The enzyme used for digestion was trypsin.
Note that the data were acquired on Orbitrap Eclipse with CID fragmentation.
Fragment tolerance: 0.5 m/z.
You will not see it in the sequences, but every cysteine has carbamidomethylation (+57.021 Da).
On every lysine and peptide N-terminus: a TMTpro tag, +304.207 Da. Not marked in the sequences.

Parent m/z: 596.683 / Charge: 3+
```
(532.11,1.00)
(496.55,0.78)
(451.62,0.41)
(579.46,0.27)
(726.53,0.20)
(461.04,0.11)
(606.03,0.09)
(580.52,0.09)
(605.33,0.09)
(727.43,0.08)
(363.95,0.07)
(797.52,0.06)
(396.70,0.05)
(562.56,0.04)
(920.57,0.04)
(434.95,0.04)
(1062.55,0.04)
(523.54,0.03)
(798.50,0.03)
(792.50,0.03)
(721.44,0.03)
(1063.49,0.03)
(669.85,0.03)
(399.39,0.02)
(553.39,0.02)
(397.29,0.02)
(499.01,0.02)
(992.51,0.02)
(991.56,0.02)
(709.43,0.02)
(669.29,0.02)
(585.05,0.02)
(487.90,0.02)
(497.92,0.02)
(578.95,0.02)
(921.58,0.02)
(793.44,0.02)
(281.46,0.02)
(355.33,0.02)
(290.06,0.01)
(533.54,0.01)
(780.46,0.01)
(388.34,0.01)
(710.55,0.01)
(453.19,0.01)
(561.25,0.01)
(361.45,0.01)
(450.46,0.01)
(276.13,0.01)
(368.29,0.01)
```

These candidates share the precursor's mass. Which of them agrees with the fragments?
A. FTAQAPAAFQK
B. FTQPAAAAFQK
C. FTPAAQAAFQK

Answer: C (FTPAAQAAFQK). Matched b and y fragment ions: 13 for A, 13 for B and 16 for C.

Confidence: almost certain, 99%
Assigned peaks: y3++ at 363.95, b5++ at 396.70, y4++ at 399.39, y5++ at 434.95, b6-H2O++ at 451.62, b6++ at 461.04, b7++ at 496.55, y6++ at 499.01, b8++ at 532.11, b2 at 553.39, y2 at 579.46, y2 13C at 580.52, b9++ at 605.33, y3-NH3 at 709.43, y3-NH3 13C at 710.55, b4 at 721.44, y3 at 726.53, y3 13C at 727.43, b5 at 792.50, b5 13C at 793.44, y4 at 797.52, y4 13C at 798.50, b6 at 920.57, b6 13C at 921.58, b7 at 991.56, b8 at 1062.55, b8 13C at 1063.49